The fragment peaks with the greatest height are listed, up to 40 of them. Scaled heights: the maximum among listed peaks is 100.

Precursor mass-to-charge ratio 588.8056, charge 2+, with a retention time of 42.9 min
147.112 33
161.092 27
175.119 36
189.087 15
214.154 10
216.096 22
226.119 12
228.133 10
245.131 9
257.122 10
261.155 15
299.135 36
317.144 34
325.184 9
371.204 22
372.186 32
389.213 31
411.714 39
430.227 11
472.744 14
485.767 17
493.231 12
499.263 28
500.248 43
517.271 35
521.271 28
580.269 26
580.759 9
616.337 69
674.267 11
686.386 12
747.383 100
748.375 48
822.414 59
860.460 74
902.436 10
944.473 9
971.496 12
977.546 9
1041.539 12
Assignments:
mz,ion
147.112,y_1
161.092,a_2
189.087,b_2
216.096,int(SQ)
228.133,int(VQ)
245.131,int(LM)
257.122,int(QQ)
261.155,y_2
299.135,b_3-18
317.144,b_3
371.204,y_3-18
372.186,y_3-17
389.213,y_3
430.227,b_4
499.263,y_4-18
500.248,y_4-17
517.271,y_4
616.337,y_5
747.383,y_6
860.460,y_7
971.496,y_8-17
Matches:
  TSQLMVQQNK, probability 0.99
Molecular formula: C48H85N15O17S
Theoretical neutral mass: 1175.5969 Da
Precursor mass error: -0.2 ppm
Bonds covered: 8 of 9
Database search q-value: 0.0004
Order not fixed by the main ion series: T1-S2

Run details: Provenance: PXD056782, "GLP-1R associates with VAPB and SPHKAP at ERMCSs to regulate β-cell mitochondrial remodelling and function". This sample is of Rattus norvegicus origin. Sample details: material: beta cell line (insulinoma cells); extract: anti-FLAG co-immunoprecipitate, on-bead tryptic digest. The enzyme used for digestion was trypsin. Recorded with HCD fragmentation (instrument: Q Exactive).